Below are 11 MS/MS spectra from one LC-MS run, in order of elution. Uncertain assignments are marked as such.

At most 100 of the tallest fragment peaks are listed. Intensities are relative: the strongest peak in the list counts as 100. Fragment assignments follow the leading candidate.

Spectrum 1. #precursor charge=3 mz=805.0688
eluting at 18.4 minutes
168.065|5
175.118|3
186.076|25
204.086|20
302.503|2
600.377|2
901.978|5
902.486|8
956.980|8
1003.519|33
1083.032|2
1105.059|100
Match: no confident match

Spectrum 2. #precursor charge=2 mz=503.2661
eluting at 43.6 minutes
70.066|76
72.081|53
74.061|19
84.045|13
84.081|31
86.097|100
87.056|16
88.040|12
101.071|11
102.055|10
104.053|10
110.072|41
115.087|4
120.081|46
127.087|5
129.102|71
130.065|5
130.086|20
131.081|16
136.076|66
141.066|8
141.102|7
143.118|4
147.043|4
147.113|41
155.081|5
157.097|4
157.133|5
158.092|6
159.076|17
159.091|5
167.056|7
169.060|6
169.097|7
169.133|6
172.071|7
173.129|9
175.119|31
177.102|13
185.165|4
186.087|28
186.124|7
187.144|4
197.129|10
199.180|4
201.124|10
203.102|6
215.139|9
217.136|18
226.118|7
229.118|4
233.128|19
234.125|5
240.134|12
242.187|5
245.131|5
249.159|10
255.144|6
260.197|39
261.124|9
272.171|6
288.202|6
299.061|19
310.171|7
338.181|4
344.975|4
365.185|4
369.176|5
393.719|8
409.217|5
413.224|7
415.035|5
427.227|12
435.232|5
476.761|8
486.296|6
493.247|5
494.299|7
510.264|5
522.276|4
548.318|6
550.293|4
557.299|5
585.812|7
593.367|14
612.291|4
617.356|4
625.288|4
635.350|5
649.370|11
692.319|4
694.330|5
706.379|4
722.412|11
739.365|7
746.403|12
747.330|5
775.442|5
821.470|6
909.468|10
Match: unidentified

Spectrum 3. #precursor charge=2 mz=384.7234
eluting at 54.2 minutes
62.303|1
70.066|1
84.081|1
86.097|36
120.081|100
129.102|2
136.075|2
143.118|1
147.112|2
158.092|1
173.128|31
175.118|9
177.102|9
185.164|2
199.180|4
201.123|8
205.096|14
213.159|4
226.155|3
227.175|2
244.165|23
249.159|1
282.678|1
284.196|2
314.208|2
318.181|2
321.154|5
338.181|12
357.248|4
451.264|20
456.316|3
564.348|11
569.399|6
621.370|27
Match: unassigned

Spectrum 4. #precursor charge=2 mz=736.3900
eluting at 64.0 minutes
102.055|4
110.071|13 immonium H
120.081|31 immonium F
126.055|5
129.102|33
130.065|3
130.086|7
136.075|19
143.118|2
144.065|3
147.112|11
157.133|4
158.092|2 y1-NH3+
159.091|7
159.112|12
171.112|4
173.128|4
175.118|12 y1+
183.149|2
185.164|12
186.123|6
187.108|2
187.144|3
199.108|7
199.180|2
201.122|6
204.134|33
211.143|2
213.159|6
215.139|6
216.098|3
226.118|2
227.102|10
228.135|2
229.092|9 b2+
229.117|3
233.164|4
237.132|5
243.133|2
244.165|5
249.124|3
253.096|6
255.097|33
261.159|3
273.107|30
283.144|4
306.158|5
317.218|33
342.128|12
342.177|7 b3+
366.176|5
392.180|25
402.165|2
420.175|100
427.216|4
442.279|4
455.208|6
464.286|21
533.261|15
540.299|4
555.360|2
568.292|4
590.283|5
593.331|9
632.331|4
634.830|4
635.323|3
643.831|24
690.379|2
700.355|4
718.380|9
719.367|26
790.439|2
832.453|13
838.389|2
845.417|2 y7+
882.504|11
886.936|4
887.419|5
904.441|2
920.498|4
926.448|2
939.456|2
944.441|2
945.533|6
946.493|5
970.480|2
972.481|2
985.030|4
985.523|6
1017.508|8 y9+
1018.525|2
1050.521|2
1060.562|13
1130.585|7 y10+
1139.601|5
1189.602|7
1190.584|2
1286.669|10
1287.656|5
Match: NNILATDLASHFR
Confidence: 0.40

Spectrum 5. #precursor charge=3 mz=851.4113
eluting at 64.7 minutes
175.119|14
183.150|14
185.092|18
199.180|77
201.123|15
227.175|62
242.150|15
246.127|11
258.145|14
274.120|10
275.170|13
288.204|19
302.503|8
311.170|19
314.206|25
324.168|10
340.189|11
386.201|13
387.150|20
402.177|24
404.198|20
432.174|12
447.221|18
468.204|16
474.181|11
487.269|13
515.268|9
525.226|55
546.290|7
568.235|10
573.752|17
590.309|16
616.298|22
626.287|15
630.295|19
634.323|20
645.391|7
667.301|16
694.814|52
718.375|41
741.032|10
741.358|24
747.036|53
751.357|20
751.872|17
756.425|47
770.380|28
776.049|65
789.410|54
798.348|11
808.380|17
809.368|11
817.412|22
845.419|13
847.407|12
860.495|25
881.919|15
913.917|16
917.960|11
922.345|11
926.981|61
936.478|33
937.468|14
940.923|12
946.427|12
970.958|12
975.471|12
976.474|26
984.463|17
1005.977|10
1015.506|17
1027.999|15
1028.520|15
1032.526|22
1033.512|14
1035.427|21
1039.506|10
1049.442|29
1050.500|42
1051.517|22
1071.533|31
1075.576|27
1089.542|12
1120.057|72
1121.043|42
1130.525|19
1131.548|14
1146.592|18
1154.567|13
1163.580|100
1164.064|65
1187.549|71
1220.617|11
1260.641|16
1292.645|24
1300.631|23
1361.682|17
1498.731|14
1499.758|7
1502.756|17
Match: unassigned
A peptide near this m/z would explain some peaks: AGLC[+57.0215]IGDSGDPLVQDGK [z=2] - 242.150 is b3+ | 402.177 is b4+ | 447.221 is y4+ | 515.268 is b5+ | 546.290 is y5+ | 756.425 is y7+ | 1015.506 is y10+ | 1130.525 is y11+ | 1187.549 is y12+ | 1300.631 is y13+

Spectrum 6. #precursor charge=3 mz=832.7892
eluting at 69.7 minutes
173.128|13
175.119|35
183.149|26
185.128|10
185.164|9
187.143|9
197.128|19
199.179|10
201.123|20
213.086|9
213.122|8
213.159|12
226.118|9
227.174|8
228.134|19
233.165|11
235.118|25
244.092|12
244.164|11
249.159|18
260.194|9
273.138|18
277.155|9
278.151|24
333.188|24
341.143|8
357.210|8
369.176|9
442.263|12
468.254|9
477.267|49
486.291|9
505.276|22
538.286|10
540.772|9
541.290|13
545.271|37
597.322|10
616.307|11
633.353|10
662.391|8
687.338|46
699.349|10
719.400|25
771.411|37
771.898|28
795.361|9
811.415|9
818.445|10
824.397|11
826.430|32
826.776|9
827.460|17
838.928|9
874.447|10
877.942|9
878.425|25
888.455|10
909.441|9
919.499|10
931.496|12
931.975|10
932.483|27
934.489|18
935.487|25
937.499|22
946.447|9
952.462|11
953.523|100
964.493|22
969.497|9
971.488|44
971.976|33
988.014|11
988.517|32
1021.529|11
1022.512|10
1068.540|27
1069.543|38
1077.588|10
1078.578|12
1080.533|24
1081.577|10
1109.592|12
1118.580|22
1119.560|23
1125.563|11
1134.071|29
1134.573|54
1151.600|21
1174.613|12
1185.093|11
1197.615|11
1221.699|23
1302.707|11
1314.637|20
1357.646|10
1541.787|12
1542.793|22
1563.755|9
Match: no peptide assigned

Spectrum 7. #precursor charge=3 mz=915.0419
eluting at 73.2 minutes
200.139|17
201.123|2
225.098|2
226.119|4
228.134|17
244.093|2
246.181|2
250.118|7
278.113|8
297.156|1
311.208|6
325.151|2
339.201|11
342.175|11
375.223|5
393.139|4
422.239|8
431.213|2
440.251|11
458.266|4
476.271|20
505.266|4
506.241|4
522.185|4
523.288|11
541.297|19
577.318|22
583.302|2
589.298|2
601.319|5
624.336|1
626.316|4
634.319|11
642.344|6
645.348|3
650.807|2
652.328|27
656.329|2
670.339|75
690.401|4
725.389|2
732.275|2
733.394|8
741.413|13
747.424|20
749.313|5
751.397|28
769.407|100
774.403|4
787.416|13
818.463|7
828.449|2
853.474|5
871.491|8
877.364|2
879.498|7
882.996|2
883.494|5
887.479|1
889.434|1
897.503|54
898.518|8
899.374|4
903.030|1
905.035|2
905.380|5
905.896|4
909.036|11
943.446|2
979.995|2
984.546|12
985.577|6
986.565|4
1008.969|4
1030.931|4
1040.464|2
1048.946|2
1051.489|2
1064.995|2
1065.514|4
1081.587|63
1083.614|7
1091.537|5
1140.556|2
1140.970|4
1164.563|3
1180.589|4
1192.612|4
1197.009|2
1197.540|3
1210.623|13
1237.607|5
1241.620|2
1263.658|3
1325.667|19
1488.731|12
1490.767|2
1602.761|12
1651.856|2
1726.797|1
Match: unidentified
A peptide near this m/z would explain some peaks: NINYDEPPLEEELVR [z=2] - 228.134 is b2+ | 342.175 is b3+ | 749.313 is b6+ | 774.403 is y6+ | 887.479 is y7+ | 1081.587 is y9+ | 1488.731 is y12+ | 1602.761 is y13+

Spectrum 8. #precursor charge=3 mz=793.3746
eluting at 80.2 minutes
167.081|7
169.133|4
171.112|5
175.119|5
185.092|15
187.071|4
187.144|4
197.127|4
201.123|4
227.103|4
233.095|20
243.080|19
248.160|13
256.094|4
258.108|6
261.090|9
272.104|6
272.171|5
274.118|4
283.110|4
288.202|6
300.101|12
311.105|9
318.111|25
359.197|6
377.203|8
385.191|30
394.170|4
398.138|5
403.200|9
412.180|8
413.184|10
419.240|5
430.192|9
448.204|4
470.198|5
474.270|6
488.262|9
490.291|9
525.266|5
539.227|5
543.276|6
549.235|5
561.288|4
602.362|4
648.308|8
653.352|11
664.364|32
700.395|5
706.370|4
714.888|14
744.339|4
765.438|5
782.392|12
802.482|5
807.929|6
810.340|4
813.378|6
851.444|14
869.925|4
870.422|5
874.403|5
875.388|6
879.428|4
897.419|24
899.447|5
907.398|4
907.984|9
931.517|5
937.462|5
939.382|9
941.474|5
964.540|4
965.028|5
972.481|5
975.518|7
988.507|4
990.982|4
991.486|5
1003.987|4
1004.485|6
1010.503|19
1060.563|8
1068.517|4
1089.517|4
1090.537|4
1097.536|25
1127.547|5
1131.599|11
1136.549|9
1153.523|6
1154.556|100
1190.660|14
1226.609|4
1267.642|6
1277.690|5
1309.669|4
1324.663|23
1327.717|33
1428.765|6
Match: no confident match
A peptide near this m/z would explain some peaks: EMGIGSLDEYLETK [z=2] - 248.160 is y2+ | 261.090 is b2+ | 318.111 is b3+ | 377.203 is y3+ | 653.352 is y5+ | 782.392 is y6+ | 897.419 is y7+ | 1010.503 is y8+ | 1097.536 is y9+ | 1154.556 is y10+ | 1267.642 is y11+ | 1324.663 is y12+

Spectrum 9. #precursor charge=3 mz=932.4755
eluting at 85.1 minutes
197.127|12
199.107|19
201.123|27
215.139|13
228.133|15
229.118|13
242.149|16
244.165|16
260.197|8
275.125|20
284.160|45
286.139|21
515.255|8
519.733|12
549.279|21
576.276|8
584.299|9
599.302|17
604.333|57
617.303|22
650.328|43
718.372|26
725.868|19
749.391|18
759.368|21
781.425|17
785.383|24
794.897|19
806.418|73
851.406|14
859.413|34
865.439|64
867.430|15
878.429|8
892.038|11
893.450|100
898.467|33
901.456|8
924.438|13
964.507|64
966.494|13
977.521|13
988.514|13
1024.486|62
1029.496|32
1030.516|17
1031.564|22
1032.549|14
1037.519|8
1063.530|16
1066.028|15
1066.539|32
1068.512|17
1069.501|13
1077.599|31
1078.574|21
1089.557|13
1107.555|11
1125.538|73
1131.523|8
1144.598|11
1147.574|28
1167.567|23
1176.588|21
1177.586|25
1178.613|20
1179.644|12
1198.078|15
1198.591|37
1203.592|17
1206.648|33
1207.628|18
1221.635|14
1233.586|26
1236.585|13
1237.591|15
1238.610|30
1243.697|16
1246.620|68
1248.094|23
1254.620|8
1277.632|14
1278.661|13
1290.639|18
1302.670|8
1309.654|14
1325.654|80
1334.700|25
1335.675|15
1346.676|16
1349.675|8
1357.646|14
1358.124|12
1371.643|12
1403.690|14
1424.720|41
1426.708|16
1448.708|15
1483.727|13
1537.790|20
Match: none found
A peptide near this m/z would explain some peaks: HHPLNWIMFGLNGAEIVFNPSATTK [z=3] - 275.125 is b2+ | 599.302 is b5+ | 604.333 is y6+ | 718.372 is y7+ | 785.383 is b6+ | 865.439 is y8+ | 898.467 is b7+ | 964.507 is y9+ | 1077.599 is y10+ | 1334.700 is y13+ | 1346.676 is b11+

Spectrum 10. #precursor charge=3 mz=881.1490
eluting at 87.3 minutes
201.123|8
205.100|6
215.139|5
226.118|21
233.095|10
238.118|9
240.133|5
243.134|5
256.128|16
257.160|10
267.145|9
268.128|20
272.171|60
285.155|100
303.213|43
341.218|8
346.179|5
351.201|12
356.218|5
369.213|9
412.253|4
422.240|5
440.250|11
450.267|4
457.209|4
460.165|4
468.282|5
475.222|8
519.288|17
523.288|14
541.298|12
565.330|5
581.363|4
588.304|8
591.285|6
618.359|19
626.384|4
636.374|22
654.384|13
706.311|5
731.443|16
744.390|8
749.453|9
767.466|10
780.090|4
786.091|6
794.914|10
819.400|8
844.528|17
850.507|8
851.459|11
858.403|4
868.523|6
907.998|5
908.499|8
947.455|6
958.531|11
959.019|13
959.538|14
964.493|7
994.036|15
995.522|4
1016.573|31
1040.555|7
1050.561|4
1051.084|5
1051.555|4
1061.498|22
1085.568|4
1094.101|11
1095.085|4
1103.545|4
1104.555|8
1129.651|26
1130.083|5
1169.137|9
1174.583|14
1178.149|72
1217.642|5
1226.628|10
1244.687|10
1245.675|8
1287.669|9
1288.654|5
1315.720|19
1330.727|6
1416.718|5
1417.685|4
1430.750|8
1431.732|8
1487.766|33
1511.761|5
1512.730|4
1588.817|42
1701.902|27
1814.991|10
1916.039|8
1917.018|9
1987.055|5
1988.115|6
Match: no confident match
A peptide near this m/z would explain some peaks: TMLELINQLDGFDPR [z=2] - 233.095 is b2+ | 272.171 is y2+ | 346.179 is b3+ | 475.222 is b4+ | 588.304 is b5+ | 591.285 is y5+ | 706.311 is y6+ | 819.400 is y7+ | 947.455 is y8+ | 1061.498 is y9+ | 1174.583 is y10+ | 1287.669 is y11+ | 1416.718 is y12+

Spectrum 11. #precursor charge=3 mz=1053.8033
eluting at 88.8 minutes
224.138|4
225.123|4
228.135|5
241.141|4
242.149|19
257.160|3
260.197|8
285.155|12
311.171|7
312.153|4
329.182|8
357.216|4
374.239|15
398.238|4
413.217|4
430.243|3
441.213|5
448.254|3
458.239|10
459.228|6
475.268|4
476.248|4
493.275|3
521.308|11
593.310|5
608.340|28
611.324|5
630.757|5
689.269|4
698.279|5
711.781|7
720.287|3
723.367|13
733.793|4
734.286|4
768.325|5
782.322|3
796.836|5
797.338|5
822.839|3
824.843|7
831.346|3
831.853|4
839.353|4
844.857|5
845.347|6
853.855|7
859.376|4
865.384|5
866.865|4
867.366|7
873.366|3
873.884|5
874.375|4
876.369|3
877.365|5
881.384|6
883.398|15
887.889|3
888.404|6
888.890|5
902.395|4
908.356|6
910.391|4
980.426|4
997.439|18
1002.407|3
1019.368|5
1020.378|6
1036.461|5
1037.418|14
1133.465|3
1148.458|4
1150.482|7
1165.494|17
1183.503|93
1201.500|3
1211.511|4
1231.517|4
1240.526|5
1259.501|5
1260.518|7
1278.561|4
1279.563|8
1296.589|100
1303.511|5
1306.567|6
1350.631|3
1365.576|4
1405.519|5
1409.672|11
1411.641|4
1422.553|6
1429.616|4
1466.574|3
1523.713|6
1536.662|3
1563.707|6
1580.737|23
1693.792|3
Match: unassigned

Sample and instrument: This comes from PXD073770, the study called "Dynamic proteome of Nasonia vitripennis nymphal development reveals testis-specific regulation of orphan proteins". Sample source (organism): Nasonia vitripennis. Tissues crushed in liquid nitrogen, lysed in PBS with 0.1% SDS and protease inhibitors; 15 µg short-run SDS-PAGE, single band in-gel reduced, alkylated, trypsin-digested; label-free nanoLC-MS/MS on Q Exactive HF. Cleaved with trypsin. Instrument of acquisition: Q Exactive HF.